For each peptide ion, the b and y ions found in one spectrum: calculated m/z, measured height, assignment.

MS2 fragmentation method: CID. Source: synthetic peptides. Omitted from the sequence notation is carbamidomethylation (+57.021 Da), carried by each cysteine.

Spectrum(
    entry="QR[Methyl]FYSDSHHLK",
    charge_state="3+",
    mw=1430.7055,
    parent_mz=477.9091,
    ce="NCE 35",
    peaks={147.113: (7, "y1+"), 199.132: (1, "y3++"), 260.197: (13, "y2+"), 267.661: (12, "y4++"), 299.183: (3, "b2+"), 305.161: (2, "b4++"), 311.177: (100, "y5++"), 348.677: (5, "b5++"), 368.690: (10, "y6++"), 397.256: (42, "y3+"), 406.190: (13, "b6++"), 412.206: (15, "y7++"), 446.251: (41, "b3+"), 449.706: (11, "b7++"), 493.738: (6, "y8++"), 518.236: (12, "b8++"), 534.315: (13, "y4+"), 567.272: (5, "y9++"), 586.765: (75, "b9++"), 609.314: (14, "b4+"), 621.347: (50, "y5+"), 643.307: (56, "b10++"), 652.331: (62, "y10++"), 696.346: (8, "b5+"), 736.374: (16, "y6+"), 811.373: (53, "b6+"), 823.406: (10, "y7+"), 898.405: (5, "b7+"), 1035.464: (9, "b8+")}
)

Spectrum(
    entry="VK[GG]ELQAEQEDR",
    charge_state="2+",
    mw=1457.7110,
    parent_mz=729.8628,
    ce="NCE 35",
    peaks={290.146: (6, "y2+"), 342.214: (16, "b2+"), 374.167: (1, "y6++"), 419.188: (8, "y3+"), 456.743: (1, "b7++"), 471.256: (22, "b3+"), 494.738: (2, "y8++"), 520.772: (1, "b8++"), 547.247: (21, "y4+"), 559.260: (2, "y9++"), 584.340: (21, "b4+"), 585.293: (6, "b9++"), 676.290: (31, "y5+"), 680.329: (24, "y10++"), 712.399: (100, "b5+"), 747.327: (43, "y6+"), 783.436: (13, "b6+"), 875.385: (40, "y7+"), 912.479: (12, "b7+"), 988.469: (43, "y8+"), 1040.537: (7, "b8+"), 1117.512: (78, "y9+"), 1169.580: (6, "b9+"), 1284.607: (6, "b10+")}
)

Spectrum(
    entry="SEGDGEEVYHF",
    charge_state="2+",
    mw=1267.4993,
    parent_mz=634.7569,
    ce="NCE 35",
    peaks={217.082: (32, "b2+"), 274.103: (9, "b3+"), 303.145: (24, "y2+"), 347.663: (7, "y5++"), 389.130: (27, "b4+"), 412.185: (1, "y6++"), 446.152: (3, "b5+"), 466.208: (54, "y3+"), 526.720: (17, "y9++"), 552.217: (26, "b10++"), 565.277: (50, "y4+"), 575.194: (32, "b6+"), 591.241: (10, "y10++"), 694.320: (61, "y5+"), 704.237: (18, "b7+"), 803.305: (18, "b8+"), 823.362: (24, "y6+"), 880.384: (57, "y7+"), 966.369: (6, "b9+"), 995.411: (7, "y8+"), 1052.432: (100, "y9+"), 1103.428: (2, "b10+")}
)

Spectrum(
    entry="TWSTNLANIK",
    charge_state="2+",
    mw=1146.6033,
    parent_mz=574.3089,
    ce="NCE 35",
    peaks={260.197: (19, "y2+"), 288.134: (37, "b2+"), 374.240: (8, "y3+"), 375.166: (4, "b3+"), 430.745: (2, "y8++"), 445.277: (12, "y4+"), 476.214: (2, "b4+"), 523.785: (9, "y9++"), 558.361: (11, "y5+"), 590.257: (1, "b5+"), 672.404: (7, "y6+"), 703.341: (6, "b6+"), 773.452: (11, "y7+"), 774.378: (6, "b7+"), 860.484: (100, "y8+"), 888.421: (2, "b8+"), 1001.505: (4, "b9+")}
)

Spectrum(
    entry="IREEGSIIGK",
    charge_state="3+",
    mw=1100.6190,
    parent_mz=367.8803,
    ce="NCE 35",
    peaks={147.113: (14, "y1+"), 159.113: (8, "y3++"), 200.121: (3, "b3++"), 204.134: (28, "y2+"), 215.655: (20, "y4++"), 259.171: (11, "y5++"), 264.642: (22, "b4++"), 270.192: (15, "b2+"), 287.682: (8, "y6++"), 293.153: (10, "b5++"), 317.218: (100, "y3+"), 336.669: (21, "b6++"), 352.203: (3, "y7++"), 393.211: (17, "b7++"), 399.235: (9, "b3+"), 416.724: (2, "y8++"), 430.302: (36, "y4+"), 449.753: (10, "b8++"), 478.264: (7, "b9++"), 494.775: (71, "y9++"), 517.334: (9, "y5+"), 528.278: (10, "b4+"), 574.356: (13, "y6+"), 585.299: (9, "b5+"), 672.331: (26, "b6+"), 703.398: (1, "y7+"), 785.415: (13, "b7+")}
)